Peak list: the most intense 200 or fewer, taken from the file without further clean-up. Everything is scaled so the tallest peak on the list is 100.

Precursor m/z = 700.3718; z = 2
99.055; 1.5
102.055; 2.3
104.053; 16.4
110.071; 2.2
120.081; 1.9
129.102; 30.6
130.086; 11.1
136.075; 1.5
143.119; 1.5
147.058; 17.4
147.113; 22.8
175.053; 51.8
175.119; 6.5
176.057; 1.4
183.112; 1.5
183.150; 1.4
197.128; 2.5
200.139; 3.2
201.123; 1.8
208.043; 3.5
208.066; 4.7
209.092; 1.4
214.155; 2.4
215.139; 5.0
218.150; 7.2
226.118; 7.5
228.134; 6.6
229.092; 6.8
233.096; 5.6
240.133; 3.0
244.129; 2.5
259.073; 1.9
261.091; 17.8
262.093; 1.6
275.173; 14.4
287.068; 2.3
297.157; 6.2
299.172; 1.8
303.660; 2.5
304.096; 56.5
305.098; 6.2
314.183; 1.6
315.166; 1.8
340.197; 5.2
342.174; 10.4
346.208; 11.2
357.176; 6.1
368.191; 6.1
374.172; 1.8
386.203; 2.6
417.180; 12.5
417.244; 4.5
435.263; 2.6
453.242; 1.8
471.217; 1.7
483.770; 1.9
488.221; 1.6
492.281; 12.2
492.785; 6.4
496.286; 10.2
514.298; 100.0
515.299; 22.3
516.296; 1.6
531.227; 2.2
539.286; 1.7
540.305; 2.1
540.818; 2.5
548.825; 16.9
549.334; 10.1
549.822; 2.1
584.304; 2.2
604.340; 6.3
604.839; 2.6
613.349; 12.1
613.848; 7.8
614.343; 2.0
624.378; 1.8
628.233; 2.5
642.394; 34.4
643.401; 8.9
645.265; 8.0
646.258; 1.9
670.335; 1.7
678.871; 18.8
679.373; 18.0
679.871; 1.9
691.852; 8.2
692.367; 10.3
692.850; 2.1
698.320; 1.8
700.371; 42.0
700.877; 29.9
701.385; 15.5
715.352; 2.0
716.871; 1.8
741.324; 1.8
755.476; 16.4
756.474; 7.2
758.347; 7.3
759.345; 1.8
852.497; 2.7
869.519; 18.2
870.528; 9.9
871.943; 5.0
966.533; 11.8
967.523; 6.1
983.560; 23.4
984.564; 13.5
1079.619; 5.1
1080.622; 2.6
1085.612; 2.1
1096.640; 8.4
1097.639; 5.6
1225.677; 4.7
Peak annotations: 147.113 = y1+ | 218.150 = y2+ | 275.173 = y3+ | 346.208 = y4+ | 417.244 = y5+ | 514.298 = y6+ | 642.394 = y7+ | 755.476 = y8+ | 869.519 = y9+ | 435.263 = y9++ | 983.560 = y10+ | 492.281 = y10++ | 1096.640 = y11+ | 548.825 = y11++ | 1225.677 = y12+ | 613.349 = y12++ | 175.053 = b1+ | 304.096 = b2+ | 417.180 = b3+ | 531.227 = b4+ | 645.265 = b5+ | 758.347 = b6+ | 129.102 = y1-H2O+ | 130.086 = y1-NH3+ | 200.139 = y2-H2O+ | 201.123 = y2-NH3+ | 852.497 = y9-NH3+ | 966.533 = y10-NH3+ | 483.770 = y10-NH3++ | 1079.619 = y11-NH3+ | 604.340 = y12-H2O++ | 628.233 = b5-NH3+ | 741.324 = b6-NH3+ | 147.058 = a1+ | 691.852 = p-NH3++ | 700.371 = p++ | 228.134 = int(LN) | 229.092 = int(NN) | 240.133 = int(PAA) | 297.157 = int(PAAG) | 342.174 = int(LNN) | 357.176 = int(ELN) | 368.191 = int(PAAGA) | 471.217 = int(ELNN) | 102.055 = Imm-E | 104.053 = Imm-M | 176.057 = b1+ M+1 | 305.098 = b2+ M+1 | 492.785 = y10++ M+1 | 515.299 = y6+ M+1 | 604.839 = y12-H2O++ M+1 | 613.848 = y12++ M+1 | 643.401 = y7+ M+1 | 700.877 = p++ M+1 | 701.385 = p++ M+2 | 756.474 = y8+ M+1 | 759.345 = b6+ M+1 | 870.528 = y9+ M+1 | 984.564 = y10+ M+1 | 1080.622 = y11-NH3+ M+1 | 1097.639 = y11+ M+1
Peptide: [Carbamyl]-MELNNLKPAAGAK (0.90)
Elemental formula: C59H102N18O19S
Calculated mass: 1398.7289 Da
Bond coverage: 12 of 12
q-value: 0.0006
Neutral mass: 1398.729 Da
Stretches of unproven order: none

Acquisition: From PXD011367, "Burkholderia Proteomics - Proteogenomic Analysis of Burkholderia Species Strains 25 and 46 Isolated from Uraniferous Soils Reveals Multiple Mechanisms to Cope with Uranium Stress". Source organism: Burkholderia sp. H5.7(2011). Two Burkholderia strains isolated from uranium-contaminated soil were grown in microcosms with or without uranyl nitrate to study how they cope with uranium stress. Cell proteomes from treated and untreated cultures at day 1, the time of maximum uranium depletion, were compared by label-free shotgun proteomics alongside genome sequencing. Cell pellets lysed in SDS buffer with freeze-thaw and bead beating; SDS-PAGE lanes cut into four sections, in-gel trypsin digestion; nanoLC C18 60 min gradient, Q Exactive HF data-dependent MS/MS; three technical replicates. Enzyme: trypsin.